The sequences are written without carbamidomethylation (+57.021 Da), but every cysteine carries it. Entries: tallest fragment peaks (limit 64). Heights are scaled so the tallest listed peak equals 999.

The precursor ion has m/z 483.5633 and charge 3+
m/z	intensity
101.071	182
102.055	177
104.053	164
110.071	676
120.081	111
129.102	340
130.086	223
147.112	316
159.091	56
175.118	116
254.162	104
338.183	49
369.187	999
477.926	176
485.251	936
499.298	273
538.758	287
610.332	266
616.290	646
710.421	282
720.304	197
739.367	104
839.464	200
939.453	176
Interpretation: NQHPDQLMFYR - 0.99
Modified residues: none; Molecular formula: C64H93N19O18S; Precursor mass error: +1.0 ppm; Bonds covered: 5 of 10; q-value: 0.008; Observed mass: 1447.668 Da
Peak identities:
101.071	182	imm Q
102.055	177	unknown
104.053	164	imm M
110.071	676	imm H
120.081	111	imm F
129.102	340	unknown
130.086	223	unknown
147.112	316	unknown
159.091	56	unknown
175.118	116	y1+
254.162	104	unknown
338.183	49	y2+
369.187	999	unknown
477.926	176	unknown
485.251	936	y3+
499.298	273	unknown
538.758	287	unknown
610.332	266	unknown
616.290	646	y4+
710.421	282	unknown
720.304	197	b6+
739.367	104	unknown
839.464	200	unknown
939.453	176	unknown
Probably mixed in: RPDIQEAEHLLK (3+), giving 147.112 y1+ | 254.162 b2+ | 369.187 b3+ | 610.332 b5+ | 710.421 y6+ | 739.367 b6+ | 839.464 y7+ | 939.453 b8+

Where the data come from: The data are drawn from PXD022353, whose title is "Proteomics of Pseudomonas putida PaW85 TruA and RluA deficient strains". This one is from Pseudomonas putida KT2440. Experimental condition: strain: PaW85 (KT2440 isogenic); material: whole cells; genotype: truA deletion; medium: M9 glucose + casamino acids; time: mid-log phase. Digestion: trypsin. The measurements were made on LTQ Orbitrap XL.